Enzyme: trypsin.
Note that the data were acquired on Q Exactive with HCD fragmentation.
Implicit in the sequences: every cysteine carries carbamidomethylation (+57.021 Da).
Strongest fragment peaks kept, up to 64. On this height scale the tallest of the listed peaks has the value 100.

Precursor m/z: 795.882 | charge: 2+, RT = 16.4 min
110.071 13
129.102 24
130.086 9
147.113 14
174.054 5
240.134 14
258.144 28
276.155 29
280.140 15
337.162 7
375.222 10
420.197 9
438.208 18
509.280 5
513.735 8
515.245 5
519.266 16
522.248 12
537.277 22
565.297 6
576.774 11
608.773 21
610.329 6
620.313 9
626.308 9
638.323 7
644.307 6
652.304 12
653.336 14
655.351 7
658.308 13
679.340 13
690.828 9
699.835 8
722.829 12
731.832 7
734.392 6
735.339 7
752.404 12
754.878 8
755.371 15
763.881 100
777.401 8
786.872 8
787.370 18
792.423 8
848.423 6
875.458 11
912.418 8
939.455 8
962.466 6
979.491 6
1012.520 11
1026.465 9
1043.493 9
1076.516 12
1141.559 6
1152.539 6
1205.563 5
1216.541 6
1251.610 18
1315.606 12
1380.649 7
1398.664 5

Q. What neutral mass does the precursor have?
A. 1589.749 Da. Working: subtract the proton mass 1.00728 from the m/z, then multiply by 2.

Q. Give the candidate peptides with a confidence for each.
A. KEQEHM(ox)INW(kyn)VEK (90%)

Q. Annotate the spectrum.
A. 110.071 is Imm-H, 129.102 is y1-H2O, 130.086 is y1-NH3, 147.113 is y1, 240.134 is b2-H2O, 258.144 is b2, 276.155 is y2, 375.222 is y3, 513.735 is b8++, 515.245 is b4, 565.297 is y4, 608.773 is b9++, 652.304 is b5, 658.308 is b10++, 679.340 is y5, 699.835 is y11-CH4SO++, 722.829 is b11++, 731.832 is y11++, 735.339 is b6-CH4SO, 763.881 is precursor-CH4SO++, 786.872 is precursor-H2O++, 787.370 is precursor-NH3++, 792.423 is y6, 848.423 is b7-CH4SO, 875.458 is y7-CH4SO, 912.418 is b7, 939.455 is y7, 962.466 is b8-CH4SO, 1012.520 is y8-CH4SO, 1026.465 is b8, 1076.516 is y8, 1141.559 is y9-CH4SO, 1152.539 is b9-CH4SO, 1205.563 is y9, 1216.541 is b9, 1251.610 is b10-CH4SO, 1315.606 is b10, 1380.649 is b11-CH4SO, 1398.664 is y11-CH4SO

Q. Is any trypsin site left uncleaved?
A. 1 missed, following K1.

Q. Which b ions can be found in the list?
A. b2, b4, b5, b7, b8, b9, b10 and b11.

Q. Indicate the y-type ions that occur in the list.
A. y1, y2, y3, y4, y5, y6, y7, y8, y9 and y11.